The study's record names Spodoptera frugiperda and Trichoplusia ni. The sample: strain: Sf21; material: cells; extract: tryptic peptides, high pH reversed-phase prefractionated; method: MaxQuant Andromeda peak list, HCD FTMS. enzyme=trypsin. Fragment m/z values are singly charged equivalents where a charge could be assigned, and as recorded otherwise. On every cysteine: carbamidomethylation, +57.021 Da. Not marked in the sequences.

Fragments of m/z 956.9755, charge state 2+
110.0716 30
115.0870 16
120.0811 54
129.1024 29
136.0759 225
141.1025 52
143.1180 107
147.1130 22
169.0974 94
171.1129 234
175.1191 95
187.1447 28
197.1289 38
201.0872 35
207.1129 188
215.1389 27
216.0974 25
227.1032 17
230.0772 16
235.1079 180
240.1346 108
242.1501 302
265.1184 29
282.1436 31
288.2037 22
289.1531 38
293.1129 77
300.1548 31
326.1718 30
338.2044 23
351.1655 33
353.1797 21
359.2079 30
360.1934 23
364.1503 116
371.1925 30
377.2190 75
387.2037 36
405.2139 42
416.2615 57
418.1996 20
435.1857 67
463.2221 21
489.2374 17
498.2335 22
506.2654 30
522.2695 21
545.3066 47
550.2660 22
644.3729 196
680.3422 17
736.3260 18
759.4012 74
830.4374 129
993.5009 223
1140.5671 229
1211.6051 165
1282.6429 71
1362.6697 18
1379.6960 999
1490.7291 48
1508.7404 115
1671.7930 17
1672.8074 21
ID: AVAYEPAAFYADVEQLR
ID confidence: secure
Theoretical neutral mass: 1911.9367 Da
Precursor mass error: -0.1 ppm
Explained intensity: 86%
Observed mass: 1911.936 Da
Labelled peaks: 175.1191 -> y1, 288.2037 -> y2, 416.2615 -> y3, 545.3066 -> y4, 644.3729 -> y5, 759.4012 -> y6, 830.4374 -> y7, 993.5009 -> y8, 1140.5671 -> y9, 1211.6051 -> y10, 1282.6429 -> y11, 1379.6960 -> y12, 1508.7404 -> y13, 1671.7930 -> y14, 171.1129 -> b2, 242.1501 -> b3, 405.2139 -> b4, 1362.6697 -> y12-NH3, 1490.7291 -> y13-H2O, 387.2037 -> b4-H2O, 143.1180 -> a2, 377.2190 -> a4, 141.1025 -> int PA-CO, 169.0974 -> int PA, 207.1129 -> int AY-CO, 227.1032 -> int EP, 235.1079 -> int AY, 240.1346 -> int PAA, 265.1184 -> int YE-CO, 293.1129 -> int YE, 353.1797 -> int EQL-H2O, 364.1503 -> int AYE, 371.1925 -> int EQL, 463.2221 -> int VAYE, 550.2660 -> int PAAFY, 120.0811 -> immonium F, 136.0759 -> immonium Y, 1672.8074 -> y14 M+1